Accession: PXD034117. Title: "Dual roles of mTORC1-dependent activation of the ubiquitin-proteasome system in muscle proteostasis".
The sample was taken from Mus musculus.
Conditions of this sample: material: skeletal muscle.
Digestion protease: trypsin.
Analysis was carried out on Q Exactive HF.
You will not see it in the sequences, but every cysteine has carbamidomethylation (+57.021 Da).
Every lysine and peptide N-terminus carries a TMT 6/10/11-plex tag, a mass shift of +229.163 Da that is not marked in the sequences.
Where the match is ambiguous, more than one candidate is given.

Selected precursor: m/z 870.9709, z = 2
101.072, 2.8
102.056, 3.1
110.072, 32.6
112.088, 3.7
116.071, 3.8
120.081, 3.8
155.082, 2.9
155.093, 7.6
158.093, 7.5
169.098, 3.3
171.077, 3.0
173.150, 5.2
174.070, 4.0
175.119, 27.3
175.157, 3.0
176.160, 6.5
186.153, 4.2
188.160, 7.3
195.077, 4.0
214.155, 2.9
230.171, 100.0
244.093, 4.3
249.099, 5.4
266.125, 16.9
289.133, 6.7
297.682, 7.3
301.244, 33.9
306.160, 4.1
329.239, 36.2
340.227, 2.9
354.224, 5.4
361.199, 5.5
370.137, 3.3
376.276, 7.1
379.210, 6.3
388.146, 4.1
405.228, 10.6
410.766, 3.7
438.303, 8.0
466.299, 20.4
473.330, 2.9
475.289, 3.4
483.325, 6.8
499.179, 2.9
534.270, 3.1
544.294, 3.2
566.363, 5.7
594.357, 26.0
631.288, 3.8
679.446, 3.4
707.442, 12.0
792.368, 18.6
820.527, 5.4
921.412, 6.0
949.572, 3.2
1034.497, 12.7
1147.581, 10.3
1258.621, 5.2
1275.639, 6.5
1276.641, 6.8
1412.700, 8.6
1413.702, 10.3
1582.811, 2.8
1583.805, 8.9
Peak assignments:
| m/z | ion |
|---|---|
| 175.119 | y1+ +R |
| 306.160 | y2+ +M |
| 405.228 | y3+ +V |
| 534.270 | y4+ +E |
| 792.368 | y7+ +GSN |
| 921.412 | y8+ +E |
| 1034.497 | y9+ +L |
| 1147.581 | y10+ +I |
| 1275.639 | y11+ +Q |
| 1412.700 | y12+ +H |
| 329.239 | b1+ +V |
| 466.299 | b2+ +H |
| 594.357 | b3+ +Q |
| 707.442 | b4+ +I |
| 820.527 | b5+ +L |
| 949.572 | b6+ +E |
| 475.289 | b6++ |
| 158.093 | y1-NH3+ |
| 289.133 | y2-NH3+ |
| 631.288 | y5-NH3+ |
| 1258.621 | y11-NH3+ |
| 301.244 | a1+ |
| 438.303 | a2+ |
| 566.363 | a3+ |
| 679.446 | a4+ |
| 244.093 | internal NE |
| 266.125 | internal HQ |
| 379.210 | internal HQI |
| 388.146 | internal EGSN |
| 101.072 | imm(Q) |
| 102.056 | imm(E) |
| 110.072 | imm(H) |
| 112.088 | imm(R-NH3) |
| 230.171 | cleaved tag |
| 1276.641 | y11+ isotope |
| 1413.702 | y12+ isotope |
Shortlist: {"VHQILEGSNEVMR": "99%"}
Molecular formula: C71[13C]4H126N21[15N]O23S; Precursor error: +4.7 ppm; Share of listed intensity explained: 79%; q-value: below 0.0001; Taxon: Mus musculus; Observed mass: 1739.927 Da; Stretches of unproven order: G7-N9